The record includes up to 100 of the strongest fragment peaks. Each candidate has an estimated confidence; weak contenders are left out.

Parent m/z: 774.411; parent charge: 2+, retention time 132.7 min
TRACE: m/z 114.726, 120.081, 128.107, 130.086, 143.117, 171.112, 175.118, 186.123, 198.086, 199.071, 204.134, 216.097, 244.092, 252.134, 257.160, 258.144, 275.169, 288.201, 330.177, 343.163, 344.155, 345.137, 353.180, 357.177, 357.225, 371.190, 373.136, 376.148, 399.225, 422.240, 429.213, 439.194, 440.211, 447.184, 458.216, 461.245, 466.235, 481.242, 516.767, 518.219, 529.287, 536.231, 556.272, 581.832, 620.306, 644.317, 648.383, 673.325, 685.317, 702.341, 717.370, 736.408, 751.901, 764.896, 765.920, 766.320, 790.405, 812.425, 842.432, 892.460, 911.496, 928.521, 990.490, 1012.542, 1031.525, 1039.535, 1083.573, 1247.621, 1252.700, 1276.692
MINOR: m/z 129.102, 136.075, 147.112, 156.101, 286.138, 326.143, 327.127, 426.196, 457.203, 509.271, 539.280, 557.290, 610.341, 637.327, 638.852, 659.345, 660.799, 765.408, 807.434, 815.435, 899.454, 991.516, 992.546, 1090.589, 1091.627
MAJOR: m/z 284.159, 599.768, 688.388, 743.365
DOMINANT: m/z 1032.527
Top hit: GDVGGAVK(cam)AVQSFQK, probability 90%
PTMs: carbamidomethylation on K8 | Chemical formula: C67H110N20O22 | Intensity explained: 29% | Cleavages seen: 13 of 14 | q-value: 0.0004 | Residues the ladder does not order: G1-D2
Ions assigned:
y1	147.112
y2	275.169
y3	422.240
y4	509.271
y5	637.327
y6	736.408
y7	807.434
y8	992.546
y9	1091.627
y10++	581.832
y11++	610.341
y12	1276.692
y12++	638.852
y13++	688.388
b6	457.203
b7	556.272
b9	812.425
b10	911.496
b11	1039.535
y1-H2O	129.102
y1-NH3	130.086
y2-H2O	257.160
y2-NH3	258.144
y5-NH3	620.306
y7-NH3	790.405
b6-H2O	439.194
precursor-H2O++	765.408
F immonium	120.081

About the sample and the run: Recorded for this sample: organism: Synechococcus; treatment: cyanophage infection. Cleaved with trypsin. Run on Q Exactive, fragmented with HCD.